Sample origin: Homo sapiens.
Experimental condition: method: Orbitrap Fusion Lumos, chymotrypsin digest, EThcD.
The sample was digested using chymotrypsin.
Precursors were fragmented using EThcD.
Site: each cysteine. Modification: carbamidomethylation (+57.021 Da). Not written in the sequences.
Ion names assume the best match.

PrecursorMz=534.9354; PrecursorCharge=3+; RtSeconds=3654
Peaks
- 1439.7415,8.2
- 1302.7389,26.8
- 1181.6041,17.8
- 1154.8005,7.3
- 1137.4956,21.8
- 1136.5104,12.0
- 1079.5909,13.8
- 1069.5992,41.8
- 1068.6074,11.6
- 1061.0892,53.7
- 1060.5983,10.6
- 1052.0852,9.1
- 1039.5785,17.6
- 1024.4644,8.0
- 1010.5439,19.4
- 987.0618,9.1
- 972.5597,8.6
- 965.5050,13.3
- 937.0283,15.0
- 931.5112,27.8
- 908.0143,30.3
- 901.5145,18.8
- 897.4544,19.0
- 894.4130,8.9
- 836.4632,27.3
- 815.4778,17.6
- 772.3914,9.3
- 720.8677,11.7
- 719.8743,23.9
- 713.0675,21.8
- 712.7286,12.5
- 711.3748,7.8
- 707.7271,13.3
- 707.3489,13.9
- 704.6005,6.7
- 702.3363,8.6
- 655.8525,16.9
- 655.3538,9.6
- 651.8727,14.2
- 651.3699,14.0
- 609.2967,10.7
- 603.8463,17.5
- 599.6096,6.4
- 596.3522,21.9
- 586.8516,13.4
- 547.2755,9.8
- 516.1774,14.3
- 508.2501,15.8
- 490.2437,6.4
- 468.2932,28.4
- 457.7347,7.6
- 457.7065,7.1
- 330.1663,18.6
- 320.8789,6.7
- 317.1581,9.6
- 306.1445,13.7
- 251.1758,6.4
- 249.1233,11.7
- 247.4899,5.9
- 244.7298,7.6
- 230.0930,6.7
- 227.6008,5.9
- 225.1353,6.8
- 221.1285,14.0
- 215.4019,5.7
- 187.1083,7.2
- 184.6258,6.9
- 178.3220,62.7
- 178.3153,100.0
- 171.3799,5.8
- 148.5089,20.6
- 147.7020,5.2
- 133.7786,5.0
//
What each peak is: 1024.4644 is y8; 707.3489 is z6; 1136.5104 is z9; 468.2932 is c4; 596.3522 is c5; 711.3748 is c6; 897.4544 is c7; 1010.5439 is c8; 1181.6041 is c10; 655.3538 is c11++; 719.8743 is c12++
Leading candidate: TVLHQDWLNGKEY
How sure: 0.99
Modifications: none; Molecular formula: C73H107N19O22; Theoretical neutral mass: 1601.7838 Da; Intensity explained: 16%; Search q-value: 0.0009; Order not shown by the fragments: T1-H4, N9-G10